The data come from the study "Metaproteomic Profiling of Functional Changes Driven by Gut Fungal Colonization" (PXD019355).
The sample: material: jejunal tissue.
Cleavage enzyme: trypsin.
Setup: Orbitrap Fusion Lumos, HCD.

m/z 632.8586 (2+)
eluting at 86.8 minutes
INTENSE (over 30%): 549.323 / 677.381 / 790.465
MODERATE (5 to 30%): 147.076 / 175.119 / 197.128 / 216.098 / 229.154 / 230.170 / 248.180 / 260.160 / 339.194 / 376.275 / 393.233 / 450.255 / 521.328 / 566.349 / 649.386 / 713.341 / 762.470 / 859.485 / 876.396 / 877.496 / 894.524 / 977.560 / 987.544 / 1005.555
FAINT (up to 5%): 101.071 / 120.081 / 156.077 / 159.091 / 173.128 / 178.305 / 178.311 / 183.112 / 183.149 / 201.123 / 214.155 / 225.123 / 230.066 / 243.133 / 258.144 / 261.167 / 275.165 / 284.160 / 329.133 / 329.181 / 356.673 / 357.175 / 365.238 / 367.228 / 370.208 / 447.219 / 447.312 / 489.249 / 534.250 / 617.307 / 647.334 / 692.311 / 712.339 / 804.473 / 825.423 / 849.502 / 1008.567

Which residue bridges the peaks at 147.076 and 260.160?
A residue mass of 113.084, that of leucine or isoleucine (L/I), matches the observed gap of 113.084.

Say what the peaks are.
147.08 is y1 | 260.16 is y2 | 393.23 is b1 | 450.26 is b2 | 549.32 is b3 | 677.38 is b4 | 790.47 is b5 | 877.50 is b6 | 1005.56 is b7 | 243.13 is y2-17 | 370.21 is y3-18 | 859.49 is b6-18 | 987.54 is b7-18 | 365.24 is a1 | 521.33 is a3 | 649.39 is a4 | 762.47 is a5 | 849.50 is a6 | 977.56 is a7 | 173.13 is int. LS-28 | 183.11 is int. LS-18 | 201.12 is int. LS | 216.10 is int. SQ | 329.18 is int. QLS | 101.07 is imm(Q) | 230.17 is tag ion

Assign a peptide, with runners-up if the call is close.
* [+229.1629]-YGVQLSQIQ 0.99

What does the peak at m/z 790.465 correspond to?
That peak, m/z 790.465, is b5: the first 5 residues (YGVQL), charge 1+.